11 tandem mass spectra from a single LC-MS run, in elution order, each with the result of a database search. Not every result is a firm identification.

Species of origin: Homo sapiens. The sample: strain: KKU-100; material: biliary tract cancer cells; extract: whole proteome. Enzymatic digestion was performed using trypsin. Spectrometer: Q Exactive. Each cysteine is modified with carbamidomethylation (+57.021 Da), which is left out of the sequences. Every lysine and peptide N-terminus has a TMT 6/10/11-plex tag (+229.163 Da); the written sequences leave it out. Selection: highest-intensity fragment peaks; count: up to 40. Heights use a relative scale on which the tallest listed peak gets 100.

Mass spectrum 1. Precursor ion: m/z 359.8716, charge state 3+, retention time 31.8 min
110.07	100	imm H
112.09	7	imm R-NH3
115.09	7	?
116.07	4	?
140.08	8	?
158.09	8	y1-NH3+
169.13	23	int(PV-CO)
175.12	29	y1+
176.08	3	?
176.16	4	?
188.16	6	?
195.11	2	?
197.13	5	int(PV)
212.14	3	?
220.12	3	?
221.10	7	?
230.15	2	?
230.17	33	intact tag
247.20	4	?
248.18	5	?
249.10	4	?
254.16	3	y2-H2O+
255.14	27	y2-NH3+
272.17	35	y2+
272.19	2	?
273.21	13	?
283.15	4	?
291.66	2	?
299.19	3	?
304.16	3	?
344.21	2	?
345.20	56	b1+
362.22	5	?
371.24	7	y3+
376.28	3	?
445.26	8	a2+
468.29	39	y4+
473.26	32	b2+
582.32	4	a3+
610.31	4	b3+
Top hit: N[Deamidated]QHPVPR
ID confidence: probable
Other possibilities: NQ[Deamidated]HPVPR [unlikely]
Same sequence; the site is what is uncertain.

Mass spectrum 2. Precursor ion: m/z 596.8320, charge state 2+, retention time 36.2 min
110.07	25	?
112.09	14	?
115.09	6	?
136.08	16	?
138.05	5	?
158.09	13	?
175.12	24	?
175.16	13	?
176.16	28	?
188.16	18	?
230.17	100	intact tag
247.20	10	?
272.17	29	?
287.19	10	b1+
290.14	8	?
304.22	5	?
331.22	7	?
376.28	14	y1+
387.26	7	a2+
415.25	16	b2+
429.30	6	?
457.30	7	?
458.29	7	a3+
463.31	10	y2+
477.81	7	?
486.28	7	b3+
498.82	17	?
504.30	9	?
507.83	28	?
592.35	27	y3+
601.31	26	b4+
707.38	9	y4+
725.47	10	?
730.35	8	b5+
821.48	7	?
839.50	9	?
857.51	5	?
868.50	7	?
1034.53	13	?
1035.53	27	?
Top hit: GQAN[Deamidated]ESK
ID confidence: confident

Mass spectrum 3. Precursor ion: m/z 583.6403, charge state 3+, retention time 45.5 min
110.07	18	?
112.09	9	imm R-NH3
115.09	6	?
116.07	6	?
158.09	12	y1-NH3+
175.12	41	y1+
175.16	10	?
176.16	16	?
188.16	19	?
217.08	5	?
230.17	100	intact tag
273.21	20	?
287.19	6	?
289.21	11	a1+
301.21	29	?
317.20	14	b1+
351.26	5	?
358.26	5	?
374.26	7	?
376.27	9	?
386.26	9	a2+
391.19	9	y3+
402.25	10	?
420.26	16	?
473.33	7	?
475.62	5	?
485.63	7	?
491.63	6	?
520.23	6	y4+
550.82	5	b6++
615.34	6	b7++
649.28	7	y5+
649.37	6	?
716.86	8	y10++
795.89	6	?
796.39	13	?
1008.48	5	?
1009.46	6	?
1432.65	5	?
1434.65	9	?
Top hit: SPEKAEEESER
ID confidence: confident

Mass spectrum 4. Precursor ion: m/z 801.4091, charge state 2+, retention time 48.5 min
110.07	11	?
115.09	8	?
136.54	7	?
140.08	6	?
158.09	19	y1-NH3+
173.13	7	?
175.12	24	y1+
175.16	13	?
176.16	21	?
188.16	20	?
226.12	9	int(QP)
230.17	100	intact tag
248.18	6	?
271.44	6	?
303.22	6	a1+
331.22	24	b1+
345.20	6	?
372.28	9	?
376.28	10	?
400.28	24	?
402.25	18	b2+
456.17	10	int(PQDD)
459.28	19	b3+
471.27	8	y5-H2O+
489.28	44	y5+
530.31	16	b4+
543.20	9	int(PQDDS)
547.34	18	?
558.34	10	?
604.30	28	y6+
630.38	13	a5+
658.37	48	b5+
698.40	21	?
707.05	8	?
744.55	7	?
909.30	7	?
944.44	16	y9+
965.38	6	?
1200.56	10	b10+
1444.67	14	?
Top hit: TAGAQPQDDSIGGR
ID confidence: confident

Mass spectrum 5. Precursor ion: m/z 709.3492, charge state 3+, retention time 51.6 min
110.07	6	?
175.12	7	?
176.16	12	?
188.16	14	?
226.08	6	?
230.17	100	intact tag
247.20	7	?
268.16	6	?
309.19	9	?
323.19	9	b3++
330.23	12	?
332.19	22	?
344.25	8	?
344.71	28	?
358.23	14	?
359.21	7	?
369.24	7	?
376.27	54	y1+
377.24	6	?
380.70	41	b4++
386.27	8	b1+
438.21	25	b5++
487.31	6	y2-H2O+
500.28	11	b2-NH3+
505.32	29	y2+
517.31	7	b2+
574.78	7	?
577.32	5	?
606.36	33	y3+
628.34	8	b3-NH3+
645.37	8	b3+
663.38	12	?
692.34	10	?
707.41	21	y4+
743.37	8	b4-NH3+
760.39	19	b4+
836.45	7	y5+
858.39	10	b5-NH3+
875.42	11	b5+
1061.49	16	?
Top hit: RMQN[Deamidated]DTAENETTEK
ID confidence: confident

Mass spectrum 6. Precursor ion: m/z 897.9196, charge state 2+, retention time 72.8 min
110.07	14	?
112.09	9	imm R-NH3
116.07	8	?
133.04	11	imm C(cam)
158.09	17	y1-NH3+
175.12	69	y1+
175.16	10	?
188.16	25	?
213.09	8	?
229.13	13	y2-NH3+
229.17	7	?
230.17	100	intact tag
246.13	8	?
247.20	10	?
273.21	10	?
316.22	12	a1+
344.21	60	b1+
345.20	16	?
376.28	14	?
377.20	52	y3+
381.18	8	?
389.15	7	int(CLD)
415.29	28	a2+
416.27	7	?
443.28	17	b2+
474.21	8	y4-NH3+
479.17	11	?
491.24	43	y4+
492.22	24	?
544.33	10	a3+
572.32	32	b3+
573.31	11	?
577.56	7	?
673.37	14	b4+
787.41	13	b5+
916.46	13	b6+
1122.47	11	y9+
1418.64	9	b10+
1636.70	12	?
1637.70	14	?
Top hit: NVETNQ[Deamidated]CLDNMAR
ID confidence: possible
Other possibilities: NVETNQCLDN[Deamidated]MAR [possible]
Same sequence; the site is what is uncertain.

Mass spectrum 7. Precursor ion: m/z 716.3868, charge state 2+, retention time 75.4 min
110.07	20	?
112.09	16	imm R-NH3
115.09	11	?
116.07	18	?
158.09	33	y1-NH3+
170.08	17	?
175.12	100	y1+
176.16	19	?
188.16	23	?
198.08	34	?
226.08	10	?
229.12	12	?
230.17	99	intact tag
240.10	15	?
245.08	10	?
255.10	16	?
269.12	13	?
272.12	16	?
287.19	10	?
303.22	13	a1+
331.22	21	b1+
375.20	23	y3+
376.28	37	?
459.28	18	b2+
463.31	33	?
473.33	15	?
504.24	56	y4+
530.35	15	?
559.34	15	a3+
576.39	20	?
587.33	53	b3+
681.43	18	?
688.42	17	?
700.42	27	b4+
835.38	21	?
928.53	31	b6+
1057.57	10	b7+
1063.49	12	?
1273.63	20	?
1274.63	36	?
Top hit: TQQILDEAER
ID confidence: confident

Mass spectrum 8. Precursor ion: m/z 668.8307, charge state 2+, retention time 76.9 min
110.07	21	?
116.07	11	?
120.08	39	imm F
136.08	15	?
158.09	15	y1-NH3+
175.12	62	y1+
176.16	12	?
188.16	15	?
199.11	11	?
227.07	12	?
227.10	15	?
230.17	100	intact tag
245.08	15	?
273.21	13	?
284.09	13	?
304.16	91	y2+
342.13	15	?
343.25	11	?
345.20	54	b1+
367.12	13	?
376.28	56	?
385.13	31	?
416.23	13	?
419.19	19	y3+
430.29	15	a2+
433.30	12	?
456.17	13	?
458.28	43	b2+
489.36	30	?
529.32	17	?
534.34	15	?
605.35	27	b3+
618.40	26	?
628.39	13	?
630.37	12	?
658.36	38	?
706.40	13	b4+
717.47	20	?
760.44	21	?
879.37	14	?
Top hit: DIFTPN[Deamidated]DER
ID confidence: confident

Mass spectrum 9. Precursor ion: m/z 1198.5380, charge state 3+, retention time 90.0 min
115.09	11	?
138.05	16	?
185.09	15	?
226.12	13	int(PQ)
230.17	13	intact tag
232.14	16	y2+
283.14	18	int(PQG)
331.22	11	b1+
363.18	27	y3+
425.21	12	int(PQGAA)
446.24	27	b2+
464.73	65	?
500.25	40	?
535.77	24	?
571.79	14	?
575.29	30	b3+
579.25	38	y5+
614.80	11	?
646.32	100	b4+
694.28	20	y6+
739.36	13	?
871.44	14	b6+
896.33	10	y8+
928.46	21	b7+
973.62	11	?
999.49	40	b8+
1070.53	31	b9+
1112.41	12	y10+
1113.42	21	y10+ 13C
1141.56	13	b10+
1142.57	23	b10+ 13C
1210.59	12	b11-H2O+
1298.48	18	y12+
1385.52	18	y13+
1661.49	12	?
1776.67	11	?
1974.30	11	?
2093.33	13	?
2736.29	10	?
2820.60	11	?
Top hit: TDEAPQGAAASSSVAGAVGM[Oxidation]TTSGESESDDSEMGR picked at isotope +3
ID confidence: probable

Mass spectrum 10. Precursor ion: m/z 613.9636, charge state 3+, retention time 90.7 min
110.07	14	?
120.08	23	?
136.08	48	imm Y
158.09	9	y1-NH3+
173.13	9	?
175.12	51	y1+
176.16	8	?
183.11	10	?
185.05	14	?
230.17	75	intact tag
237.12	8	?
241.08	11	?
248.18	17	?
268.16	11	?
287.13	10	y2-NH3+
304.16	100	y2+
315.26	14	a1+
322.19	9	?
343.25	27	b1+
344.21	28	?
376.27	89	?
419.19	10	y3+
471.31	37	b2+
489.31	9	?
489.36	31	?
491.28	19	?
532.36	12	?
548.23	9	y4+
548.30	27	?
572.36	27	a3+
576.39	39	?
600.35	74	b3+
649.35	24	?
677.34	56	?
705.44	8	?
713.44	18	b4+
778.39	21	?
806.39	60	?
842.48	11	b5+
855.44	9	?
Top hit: LQELEGTYEEN[Deamidated]ER
ID confidence: confident

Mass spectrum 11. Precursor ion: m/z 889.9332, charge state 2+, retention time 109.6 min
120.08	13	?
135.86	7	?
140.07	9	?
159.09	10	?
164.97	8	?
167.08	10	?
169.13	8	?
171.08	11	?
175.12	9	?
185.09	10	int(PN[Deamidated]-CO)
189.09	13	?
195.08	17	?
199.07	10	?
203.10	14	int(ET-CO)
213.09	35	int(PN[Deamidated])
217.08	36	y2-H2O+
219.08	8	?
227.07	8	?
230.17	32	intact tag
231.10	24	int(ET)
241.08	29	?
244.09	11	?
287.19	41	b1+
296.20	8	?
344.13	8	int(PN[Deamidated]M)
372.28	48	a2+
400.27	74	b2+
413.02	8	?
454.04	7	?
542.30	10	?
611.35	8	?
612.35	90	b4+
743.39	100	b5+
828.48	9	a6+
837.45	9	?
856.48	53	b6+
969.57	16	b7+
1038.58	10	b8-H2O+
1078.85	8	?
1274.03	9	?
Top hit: GIPN[Deamidated]MLLSEEETES
ID confidence: likely